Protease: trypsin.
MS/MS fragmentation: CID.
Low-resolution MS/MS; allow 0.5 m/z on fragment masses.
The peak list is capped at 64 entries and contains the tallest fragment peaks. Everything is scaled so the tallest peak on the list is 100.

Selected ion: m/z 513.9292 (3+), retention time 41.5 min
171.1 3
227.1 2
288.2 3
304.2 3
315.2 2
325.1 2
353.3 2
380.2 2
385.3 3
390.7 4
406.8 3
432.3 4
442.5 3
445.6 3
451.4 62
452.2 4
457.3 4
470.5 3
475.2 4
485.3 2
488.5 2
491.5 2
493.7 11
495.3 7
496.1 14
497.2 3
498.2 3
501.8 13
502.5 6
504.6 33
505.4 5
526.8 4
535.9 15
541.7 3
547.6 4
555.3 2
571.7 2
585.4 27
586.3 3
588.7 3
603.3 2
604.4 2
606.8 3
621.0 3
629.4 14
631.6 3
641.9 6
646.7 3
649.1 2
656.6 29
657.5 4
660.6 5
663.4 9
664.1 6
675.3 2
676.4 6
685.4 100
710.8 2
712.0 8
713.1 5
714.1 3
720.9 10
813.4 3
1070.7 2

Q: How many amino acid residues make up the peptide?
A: It has 14 residues.

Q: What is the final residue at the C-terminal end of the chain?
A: Arginine, written R.

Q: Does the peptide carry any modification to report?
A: Negative.

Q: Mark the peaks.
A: y4+ (498.2), y7++ (406.8), y9+ (1070.7), y9++ (535.9), y11++ (641.9), y12++ (685.4), y13++ (720.9), b2+ (171.1), y12-H2O+++ (451.4), b4-H2O+ (353.3), y10++ or y5+ (585.4)

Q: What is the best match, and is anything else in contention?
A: VASLVEEVQSAHDR, probability 99%

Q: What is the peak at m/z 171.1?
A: Ion b2+ is the peak at m/z 171.1: the first 2 residues (VA), charge 1+.

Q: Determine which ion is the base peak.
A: At m/z 685.4 the ion is y12++, which denotes the last 12 residues (SLVEEVQSAHDR), charge 2+.